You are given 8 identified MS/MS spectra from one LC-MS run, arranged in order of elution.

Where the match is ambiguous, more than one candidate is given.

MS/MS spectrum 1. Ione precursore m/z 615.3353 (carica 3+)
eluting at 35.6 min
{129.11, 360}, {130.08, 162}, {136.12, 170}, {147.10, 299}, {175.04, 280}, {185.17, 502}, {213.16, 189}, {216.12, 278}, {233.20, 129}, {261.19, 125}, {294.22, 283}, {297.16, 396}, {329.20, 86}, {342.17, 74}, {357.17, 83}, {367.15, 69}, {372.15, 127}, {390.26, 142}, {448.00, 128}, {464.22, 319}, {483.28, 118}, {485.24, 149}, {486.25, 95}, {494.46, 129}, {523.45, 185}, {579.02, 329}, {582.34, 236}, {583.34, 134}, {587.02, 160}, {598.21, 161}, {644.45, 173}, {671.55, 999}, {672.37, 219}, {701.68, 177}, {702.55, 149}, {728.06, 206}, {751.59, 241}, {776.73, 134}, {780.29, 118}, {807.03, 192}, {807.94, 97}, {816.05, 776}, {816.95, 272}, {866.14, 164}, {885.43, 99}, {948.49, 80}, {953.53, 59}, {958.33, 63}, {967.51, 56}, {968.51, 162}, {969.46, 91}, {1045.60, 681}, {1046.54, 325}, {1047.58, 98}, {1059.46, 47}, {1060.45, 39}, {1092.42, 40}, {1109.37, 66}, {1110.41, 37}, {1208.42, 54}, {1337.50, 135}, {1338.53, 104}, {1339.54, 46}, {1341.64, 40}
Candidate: SSSQIPAQPSVAKVPYGK, almost certain, 99%
Protein match: Protein PRRC2C (PRRC2C, Q9Y520)
Position in protein: 375-392
Precursor neutral mass: 1842.984 Da
Order taken from the database: S3-Q4, P6-Q8, S10-V14, Y16-G17
Fragment matches: 129.11 = y1-18, 136.12 = Imm-Y, 147.10 = y1, 175.04 = b2, 367.15 = y3, 372.15 = b4-18, 390.26 = b4, 464.22 = y4, 483.28 = b10-18^2+, 485.24 = b5-18, 523.45 = y10^2+, 582.34 = b6-18, 671.55 = y13^2+, 728.06 = y14^2+, 948.49 = y9, 1045.60 = y10, 1046.54 = y10 iso1, 1341.64 = y13

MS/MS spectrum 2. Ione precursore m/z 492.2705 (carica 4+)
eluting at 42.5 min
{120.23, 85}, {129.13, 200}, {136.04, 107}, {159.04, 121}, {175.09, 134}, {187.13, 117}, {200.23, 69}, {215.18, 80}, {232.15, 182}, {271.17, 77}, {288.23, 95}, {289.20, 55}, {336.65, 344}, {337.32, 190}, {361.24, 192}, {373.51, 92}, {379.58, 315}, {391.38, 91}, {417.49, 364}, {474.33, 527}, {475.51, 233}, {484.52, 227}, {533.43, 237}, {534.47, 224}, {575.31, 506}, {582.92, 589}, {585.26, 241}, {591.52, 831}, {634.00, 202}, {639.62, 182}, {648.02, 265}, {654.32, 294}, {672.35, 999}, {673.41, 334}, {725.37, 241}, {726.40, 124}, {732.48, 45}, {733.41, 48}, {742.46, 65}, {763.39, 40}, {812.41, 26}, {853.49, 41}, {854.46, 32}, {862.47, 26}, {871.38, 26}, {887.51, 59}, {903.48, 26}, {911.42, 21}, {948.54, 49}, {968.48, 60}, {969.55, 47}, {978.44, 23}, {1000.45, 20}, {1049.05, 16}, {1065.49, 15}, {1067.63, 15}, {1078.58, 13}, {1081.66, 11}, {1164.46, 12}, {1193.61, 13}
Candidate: NRHFGLKDVNIPTLEGR, almost certain, 99%
Protein match: Disks large-associated protein 5 (DLGAP5, Q15398)
Position in protein: 42-58
Precursor neutral mass: 1965.053 Da
Order taken from the database: N1-R2, H3-L6
Fragment matches: 120.23 = Imm-F, 136.04 = b2^2+, 175.09 = y1, 215.18 = y2-17, 232.15 = y2, 271.17 = b2, 288.23 = y5^2+, 336.65 = y6^2+, 361.24 = y3, 474.33 = y4, 484.52 = b8^2+, 575.31 = y5, 591.52 = b10^2+, 648.02 = b11^2+, 654.32 = y6-18, 672.35 = y6, 673.41 = y6 iso1, 725.37 = b6, 726.40 = b6 iso1, 853.49 = b7, 887.51 = b16-18^2+, 968.48 = b8, 969.55 = b8 iso1, 1067.63 = b9

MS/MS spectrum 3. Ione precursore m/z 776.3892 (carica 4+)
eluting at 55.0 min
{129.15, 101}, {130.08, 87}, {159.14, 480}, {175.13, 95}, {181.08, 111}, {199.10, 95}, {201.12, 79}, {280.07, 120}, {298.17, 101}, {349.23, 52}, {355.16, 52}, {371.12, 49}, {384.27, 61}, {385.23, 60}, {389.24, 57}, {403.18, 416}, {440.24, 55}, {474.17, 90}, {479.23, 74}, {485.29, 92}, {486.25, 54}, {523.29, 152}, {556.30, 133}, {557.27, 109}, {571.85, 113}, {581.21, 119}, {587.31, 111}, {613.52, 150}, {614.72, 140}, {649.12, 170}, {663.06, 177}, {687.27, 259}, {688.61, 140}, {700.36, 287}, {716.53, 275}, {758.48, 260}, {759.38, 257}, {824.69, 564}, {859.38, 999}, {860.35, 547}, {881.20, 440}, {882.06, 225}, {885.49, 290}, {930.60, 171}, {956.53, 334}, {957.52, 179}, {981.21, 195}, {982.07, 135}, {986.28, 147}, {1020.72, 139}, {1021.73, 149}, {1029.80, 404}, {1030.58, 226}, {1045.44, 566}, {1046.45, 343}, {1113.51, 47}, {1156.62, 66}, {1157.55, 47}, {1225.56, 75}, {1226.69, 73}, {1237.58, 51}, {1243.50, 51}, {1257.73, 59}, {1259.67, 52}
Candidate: RVGAGDTSDWPTVLSESSTTVAGKPEKGNGV, almost certain, 99%
Protein match: Spindlin interactor and repressor of chromatin-binding protein (SPINDOC, Q9BUA3)
Position in protein: 351-381
Precursor neutral mass: 3101.528 Da
Order taken from the database: R1-A4, G5-D6, T7-D9, S15-E16, T20-V21, G23-K24, P25-E26, K27-N29, G30-V31
Fragment matches: 129.15 = a1, 159.14 = Imm-W, 175.13 = y2, 384.27 = b4, 474.17 = y5, 479.23 = y10^2+, 523.29 = b10^2+, 556.30 = b6, 571.85 = b11^2+, 700.36 = y7, 716.53 = y15^2+, 824.69 = y17^2+, 859.38 = b9, 860.35 = b9 iso1, 881.20 = y18^2+, 885.49 = y9, 930.60 = y19^2+, 956.53 = y10, 957.52 = y10 iso1, 981.21 = y20^2+, 1020.72 = y21-18^2+, 1029.80 = y21^2+, 1045.44 = b10, 1046.45 = b10 iso1, 1113.51 = y22-18^2+, 1156.62 = y12, 1157.55 = y12 iso1, 1225.56 = b12-18, 1243.50 = b12, 1257.73 = y13

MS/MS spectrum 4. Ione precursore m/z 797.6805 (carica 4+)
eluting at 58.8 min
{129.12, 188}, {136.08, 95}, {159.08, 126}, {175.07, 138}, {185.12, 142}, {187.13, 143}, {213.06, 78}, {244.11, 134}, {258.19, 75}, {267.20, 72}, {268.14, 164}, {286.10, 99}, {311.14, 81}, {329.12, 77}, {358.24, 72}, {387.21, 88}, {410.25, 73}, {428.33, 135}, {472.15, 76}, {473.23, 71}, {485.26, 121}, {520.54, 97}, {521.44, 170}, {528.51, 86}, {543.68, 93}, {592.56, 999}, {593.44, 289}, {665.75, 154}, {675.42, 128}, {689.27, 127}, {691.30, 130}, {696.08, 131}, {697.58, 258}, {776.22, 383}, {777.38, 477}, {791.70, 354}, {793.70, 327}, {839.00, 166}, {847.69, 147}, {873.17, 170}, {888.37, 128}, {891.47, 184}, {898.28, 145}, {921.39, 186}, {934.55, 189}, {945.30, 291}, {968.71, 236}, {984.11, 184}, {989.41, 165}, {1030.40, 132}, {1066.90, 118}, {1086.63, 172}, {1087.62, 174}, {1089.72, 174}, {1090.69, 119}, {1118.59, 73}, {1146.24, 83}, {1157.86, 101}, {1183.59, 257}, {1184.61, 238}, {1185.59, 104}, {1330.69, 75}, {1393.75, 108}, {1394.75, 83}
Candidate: VSVAAGSEEDHKLGTLSLPLPPAQTSDRLAK, highly likely, 90%
Protein match: DNA-directed RNA polymerase I subunit RPA49 (POLR1E, Q9GZS1)
Position in protein: 384-414
Precursor neutral mass: 3186.693 Da
Order taken from the database: S7-D10, H11-L18, P19-L20, A23-T25, S26-D27, R28-K31
Fragment matches: 129.12 = y1-18, 159.08 = a2, 187.13 = b2, 244.11 = y4^2+, 258.19 = a3, 268.14 = b3-18, 286.10 = b3, 329.12 = a4, 410.25 = b5-18, 428.33 = b5, 485.26 = b6, 592.56 = y11^2+, 689.27 = y6, 697.58 = y13^2+, 898.28 = b18^2+, 945.30 = b10, 989.41 = y9, 1030.40 = y30^3+, 1086.63 = y10, 1183.59 = y11, 1184.61 = y11 iso1, 1393.75 = y13, 1394.75 = y13 iso1

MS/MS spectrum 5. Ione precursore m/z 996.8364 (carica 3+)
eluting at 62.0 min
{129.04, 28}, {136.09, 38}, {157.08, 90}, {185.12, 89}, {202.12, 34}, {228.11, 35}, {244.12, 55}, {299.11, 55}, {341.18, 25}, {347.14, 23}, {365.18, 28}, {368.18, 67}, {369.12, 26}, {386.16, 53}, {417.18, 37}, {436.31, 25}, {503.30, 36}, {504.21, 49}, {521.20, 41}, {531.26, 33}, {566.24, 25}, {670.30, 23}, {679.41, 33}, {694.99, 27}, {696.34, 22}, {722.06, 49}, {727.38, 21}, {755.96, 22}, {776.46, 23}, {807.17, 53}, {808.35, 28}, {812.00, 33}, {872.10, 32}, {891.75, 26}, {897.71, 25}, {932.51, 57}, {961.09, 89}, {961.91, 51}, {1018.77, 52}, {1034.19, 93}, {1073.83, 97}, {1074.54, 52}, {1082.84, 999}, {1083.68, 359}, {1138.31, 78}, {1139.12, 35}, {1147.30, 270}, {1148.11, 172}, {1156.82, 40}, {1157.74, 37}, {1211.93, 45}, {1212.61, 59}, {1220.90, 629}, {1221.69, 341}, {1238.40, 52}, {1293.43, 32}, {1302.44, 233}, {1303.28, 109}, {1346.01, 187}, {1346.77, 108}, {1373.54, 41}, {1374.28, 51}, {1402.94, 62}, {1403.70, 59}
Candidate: ALNSYFEPPVEESALERRPETISEPK, highly likely, 90%
Protein match: Tyrosyl-DNA phosphodiesterase 2 (TDP2, O95551)
Position in protein: 57-82
Precursor neutral mass: 2987.487 Da
Order taken from the database: A1-L2, P9-E16, R17-E24, P25-K26
Fragment matches: 129.04 = y1-18, 136.09 = Imm-Y, 157.08 = a2, 185.12 = b2, 244.12 = y2, 299.11 = b3, 368.18 = b4-18, 386.16 = b4, 521.20 = a5, 531.26 = b5-18, 696.34 = b6, 1034.19 = y18^2+, 1073.83 = y19-18^2+ or y19-17^2+, 1082.84 = y19^2+, 1147.30 = y20^2+, 1212.61 = y10, 1220.90 = y21^2+, 1302.44 = y22^2+, 1346.01 = y23^2+

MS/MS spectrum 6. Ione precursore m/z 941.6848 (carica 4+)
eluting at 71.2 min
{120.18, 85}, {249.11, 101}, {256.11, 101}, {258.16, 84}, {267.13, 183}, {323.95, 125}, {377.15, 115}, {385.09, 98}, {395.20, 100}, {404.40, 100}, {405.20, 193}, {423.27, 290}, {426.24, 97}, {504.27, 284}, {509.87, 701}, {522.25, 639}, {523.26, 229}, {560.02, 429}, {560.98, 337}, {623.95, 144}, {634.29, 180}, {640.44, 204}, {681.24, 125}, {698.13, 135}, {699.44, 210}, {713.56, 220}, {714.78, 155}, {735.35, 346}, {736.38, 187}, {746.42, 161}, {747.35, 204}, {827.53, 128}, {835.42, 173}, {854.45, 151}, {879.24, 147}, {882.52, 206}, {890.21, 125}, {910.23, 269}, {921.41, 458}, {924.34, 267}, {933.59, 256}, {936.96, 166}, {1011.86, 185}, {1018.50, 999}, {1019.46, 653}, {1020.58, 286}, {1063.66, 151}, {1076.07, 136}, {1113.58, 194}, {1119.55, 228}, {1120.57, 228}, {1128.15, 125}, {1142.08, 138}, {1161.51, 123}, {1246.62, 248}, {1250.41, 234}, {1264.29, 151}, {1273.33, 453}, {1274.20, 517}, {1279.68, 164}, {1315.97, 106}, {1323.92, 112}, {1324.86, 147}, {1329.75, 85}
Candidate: EHGVVPQADNATPSERFEGPYTDFTPWTTEEQK, highly likely, 90%
Protein match: DnaJ homolog subfamily C member 2 (DNAJC2, Q99543)
Position in protein: 528-560
Precursor neutral mass: 3762.710 Da
Order taken from the database: E1-H2, G3-V4, P6-Q7, A8-D9, N10-A11, P13-F24, T29-K33
Fragment matches: 120.18 = Imm-F, 249.11 = b2-18, 258.16 = y2-17, 267.13 = b2, 395.20 = a4, 405.20 = b4-18, 423.27 = b4, 504.27 = b5-18, 509.87 = y8^2+, 522.25 = b5, 523.26 = b5 iso1, 560.02 = b11^2+, 634.29 = y5, 735.35 = y6, 736.38 = y6 iso1, 747.35 = b7, 921.41 = y7, 933.59 = b9, 1018.50 = y8, 1019.46 = y8 iso1, 1119.55 = y9, 1264.29 = y21-18^2+, 1273.33 = y21^2+, 1323.92 = y22^2+

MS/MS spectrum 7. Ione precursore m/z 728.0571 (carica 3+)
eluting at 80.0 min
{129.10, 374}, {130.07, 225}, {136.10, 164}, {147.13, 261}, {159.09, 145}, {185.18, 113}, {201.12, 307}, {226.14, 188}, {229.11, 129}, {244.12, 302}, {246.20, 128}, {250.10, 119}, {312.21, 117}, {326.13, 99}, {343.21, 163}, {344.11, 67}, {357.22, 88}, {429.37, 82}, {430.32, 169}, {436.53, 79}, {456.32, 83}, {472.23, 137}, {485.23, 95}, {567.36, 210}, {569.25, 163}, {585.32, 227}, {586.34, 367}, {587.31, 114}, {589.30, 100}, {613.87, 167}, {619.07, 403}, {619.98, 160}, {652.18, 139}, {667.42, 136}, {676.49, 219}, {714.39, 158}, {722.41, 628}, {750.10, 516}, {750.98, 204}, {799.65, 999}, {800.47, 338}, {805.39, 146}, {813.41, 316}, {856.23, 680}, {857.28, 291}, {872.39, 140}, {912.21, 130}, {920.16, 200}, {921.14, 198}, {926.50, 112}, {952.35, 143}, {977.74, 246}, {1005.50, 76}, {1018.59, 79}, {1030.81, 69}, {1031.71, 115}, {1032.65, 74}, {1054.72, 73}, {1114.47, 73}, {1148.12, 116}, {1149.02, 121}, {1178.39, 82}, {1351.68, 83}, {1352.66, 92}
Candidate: EVDKIVFDAGFFRVESPVK, almost certain, 99%
Protein match: Disks large-associated protein 5 (DLGAP5, Q15398)
Position in protein: 603-621
Precursor neutral mass: 2181.149 Da
Order taken from the database: E1-V2, A9-E15
Fragment matches: 129.10 = y1-18, 147.13 = y1, 201.12 = a2, 229.11 = b2, 246.20 = y2, 326.13 = b3-18 or y3-17, 343.21 = y3, 430.32 = y4, 472.23 = b4, 567.36 = b5-18, 585.32 = b5, 613.87 = y16^3+, 619.07 = y11^2+, 652.18 = y17^3+, 667.42 = b6-17 or y12-18^2+, 722.41 = parent-18^3+, 750.10 = y13^2+, 799.65 = y14^2+, 813.41 = b7-18, 856.23 = y15^2+, 920.16 = y16^2+, 977.74 = y17^2+, 1351.68 = y12

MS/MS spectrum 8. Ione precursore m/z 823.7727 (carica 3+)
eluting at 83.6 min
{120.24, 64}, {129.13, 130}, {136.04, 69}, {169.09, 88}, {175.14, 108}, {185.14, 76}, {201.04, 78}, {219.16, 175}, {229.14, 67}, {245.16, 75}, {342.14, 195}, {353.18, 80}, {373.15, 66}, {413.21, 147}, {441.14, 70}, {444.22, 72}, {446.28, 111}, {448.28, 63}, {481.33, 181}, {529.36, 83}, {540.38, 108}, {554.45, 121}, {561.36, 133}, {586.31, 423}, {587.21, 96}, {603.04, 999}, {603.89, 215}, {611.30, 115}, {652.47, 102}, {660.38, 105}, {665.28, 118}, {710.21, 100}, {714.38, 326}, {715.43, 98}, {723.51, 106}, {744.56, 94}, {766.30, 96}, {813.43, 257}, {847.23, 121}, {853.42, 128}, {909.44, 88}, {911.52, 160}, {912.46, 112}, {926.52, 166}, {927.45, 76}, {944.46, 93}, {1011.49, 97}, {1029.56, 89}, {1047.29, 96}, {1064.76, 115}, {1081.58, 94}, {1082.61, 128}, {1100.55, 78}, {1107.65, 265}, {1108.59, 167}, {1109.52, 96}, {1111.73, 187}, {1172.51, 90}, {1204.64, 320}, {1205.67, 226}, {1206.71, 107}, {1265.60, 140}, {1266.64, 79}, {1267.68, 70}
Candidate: [+42.0106]-ADLANEEKPAIAPPVFVFQKDK, highly likely, 90%
Protein match: Ran-binding protein 3 (RANBP3, Q9H6Z4)
Position in protein: 2-23
Precursor neutral mass: 2468.296 Da
Order taken from the database: A1-D2, N5-A10, I11-A12, P14-V15, F18-K22
Fragment matches: 120.24 = Imm-F, 129.13 = y1-18, 201.04 = a2, 229.14 = b2, 245.16 = y2-17, 342.14 = b3, 373.15 = y3-17, 413.21 = b4, 554.45 = y9^2+, 603.04 = y10^2+, 665.28 = y5, 710.21 = y19^3+, 853.42 = b16^2+, 911.52 = y7, 912.46 = y7 iso1, 1064.76 = y19^2+, 1081.58 = b10, 1107.65 = y9, 1108.59 = y9 iso1, 1204.64 = y10, 1205.67 = y10 iso1, 1265.60 = b12, 1266.64 = b12 iso1

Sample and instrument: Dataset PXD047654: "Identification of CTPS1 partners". Sample source (organism): Homo sapiens. Experimental condition: strain: HEK293T; material: cells; extract: GFP-Trap immunoprecipitate, on-bead tryptic digest. Digestion was done with trypsin. MS instrument: Orbitrap Fusion | fragmentation: HCD. Low-resolution MS/MS; allow 0.5 m/z on fragment masses.